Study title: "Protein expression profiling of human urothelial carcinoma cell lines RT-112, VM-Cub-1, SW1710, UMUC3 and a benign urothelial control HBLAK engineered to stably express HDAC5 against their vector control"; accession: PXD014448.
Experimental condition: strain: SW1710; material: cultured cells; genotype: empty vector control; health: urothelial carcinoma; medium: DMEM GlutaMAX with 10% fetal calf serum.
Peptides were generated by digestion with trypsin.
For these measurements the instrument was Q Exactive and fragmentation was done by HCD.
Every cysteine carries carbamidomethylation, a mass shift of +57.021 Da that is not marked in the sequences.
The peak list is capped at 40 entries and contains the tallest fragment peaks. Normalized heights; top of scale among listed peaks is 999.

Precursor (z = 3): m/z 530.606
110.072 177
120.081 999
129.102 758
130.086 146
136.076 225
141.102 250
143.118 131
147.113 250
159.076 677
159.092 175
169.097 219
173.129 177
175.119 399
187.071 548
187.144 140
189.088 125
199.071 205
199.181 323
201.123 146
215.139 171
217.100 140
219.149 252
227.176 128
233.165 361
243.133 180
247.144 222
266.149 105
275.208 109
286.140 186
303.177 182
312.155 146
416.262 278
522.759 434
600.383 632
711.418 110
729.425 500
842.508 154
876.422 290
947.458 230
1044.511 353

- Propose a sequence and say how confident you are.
  * DAVFIPAGWDNEKK (prob. 99%)

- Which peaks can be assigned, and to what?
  [(120.081, "imm. F"), (129.102, "y1-H2O"), (130.086, "y1-NH3"), (147.113, "y1"), (159.076, "a2"), (159.092, "imm. W"), (187.071, "b2"), (275.208, "y2"), (286.140, "b3"), (522.759, "y9++"), (876.422, "y7"), (947.458, "y8"), (1044.511, "y9")]

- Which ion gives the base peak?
  At m/z 120.081: imm. F, corresponding to the immonium ion of phenylalanine.